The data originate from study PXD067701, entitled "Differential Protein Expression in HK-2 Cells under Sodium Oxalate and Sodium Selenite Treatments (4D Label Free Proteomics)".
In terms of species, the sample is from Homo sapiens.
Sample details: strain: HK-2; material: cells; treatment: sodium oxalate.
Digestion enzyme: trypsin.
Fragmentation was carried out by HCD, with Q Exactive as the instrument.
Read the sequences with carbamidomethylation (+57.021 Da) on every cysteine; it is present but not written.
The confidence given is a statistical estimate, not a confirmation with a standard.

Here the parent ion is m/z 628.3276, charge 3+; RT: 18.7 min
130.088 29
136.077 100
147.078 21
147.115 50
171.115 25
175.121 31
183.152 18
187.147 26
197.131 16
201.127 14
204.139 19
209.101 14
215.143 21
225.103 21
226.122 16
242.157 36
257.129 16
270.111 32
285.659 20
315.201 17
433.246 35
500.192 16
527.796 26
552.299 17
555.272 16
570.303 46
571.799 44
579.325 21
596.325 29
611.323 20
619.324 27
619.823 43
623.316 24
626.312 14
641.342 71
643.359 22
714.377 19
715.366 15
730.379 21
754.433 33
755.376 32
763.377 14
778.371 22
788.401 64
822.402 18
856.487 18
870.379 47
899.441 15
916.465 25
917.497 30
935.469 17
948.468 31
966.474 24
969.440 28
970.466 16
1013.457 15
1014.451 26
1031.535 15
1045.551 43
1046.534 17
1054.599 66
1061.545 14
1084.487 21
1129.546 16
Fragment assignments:
y1 147.115
y2 204.139
y4 433.246
y5 570.303
y5++ 285.659
y6 641.342
y7 754.433
y8 917.497
y10 1061.545
y14++ 778.371
b2 215.143
b5 579.325
b7 822.402
b9 966.474
b10 1129.546
y1-NH3 130.088
y5-H2O 552.299
y6-H2O 623.316
b2-H2O 197.131
b9-H2O 948.468
a2 187.147
Imm-Y 136.077
Matches: {"LTLHNNEGSYLAHTQGK": "99%"}
Modifications: none | Calculated mass: 1881.9333 Da | Error: +14.7 ppm | Backbone bonds with an ion: 11 of 16 | Protein: Splicing factor 3A subunit 2 (SF3A2, Q15428) | Species: Homo sapiens | Observed mass: 1881.961 Da